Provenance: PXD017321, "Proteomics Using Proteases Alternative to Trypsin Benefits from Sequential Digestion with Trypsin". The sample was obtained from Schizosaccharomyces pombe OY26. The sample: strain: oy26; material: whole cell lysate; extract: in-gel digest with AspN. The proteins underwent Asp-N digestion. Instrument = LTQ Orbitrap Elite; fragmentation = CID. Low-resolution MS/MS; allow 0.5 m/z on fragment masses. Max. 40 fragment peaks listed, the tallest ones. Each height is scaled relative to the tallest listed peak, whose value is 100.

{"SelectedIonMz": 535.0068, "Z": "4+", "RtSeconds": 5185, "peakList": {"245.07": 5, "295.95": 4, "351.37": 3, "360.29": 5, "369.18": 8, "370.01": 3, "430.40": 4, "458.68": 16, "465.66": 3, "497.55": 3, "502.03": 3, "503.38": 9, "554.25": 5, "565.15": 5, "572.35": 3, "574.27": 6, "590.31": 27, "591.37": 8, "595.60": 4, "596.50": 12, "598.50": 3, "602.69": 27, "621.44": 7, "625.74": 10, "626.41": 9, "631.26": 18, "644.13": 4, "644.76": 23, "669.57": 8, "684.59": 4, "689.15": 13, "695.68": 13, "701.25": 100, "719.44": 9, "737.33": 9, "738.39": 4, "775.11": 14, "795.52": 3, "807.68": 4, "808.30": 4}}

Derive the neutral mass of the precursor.
First m/z − 1.00728, then × 4: 2135.998 Da.

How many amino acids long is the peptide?
18 residues.

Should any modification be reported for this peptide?
Yes, list oxidation on M17.

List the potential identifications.
DEAYFKIHGEPLFSSHM[Oxidation]L - 0.99

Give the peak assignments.
| m/z | ion |
|---|---|
| 245.07 | b2 |
| 503.38 | y4 |
| 572.35 | y5-H2O |
| 590.31 | y5 |
| 591.37 | y5 M+1 |
| 626.41 | b5 |
| 644.76 | b11(2+) |
| 669.57 | b17(3+) |
| 701.25 | b12(2+) |
| 719.44 | y6-H2O |
| 737.33 | y6 |
| 738.39 | y6 M+1 |

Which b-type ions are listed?
b2, b5, b11, b12 and b17.

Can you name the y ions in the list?
y4, y5 and y6.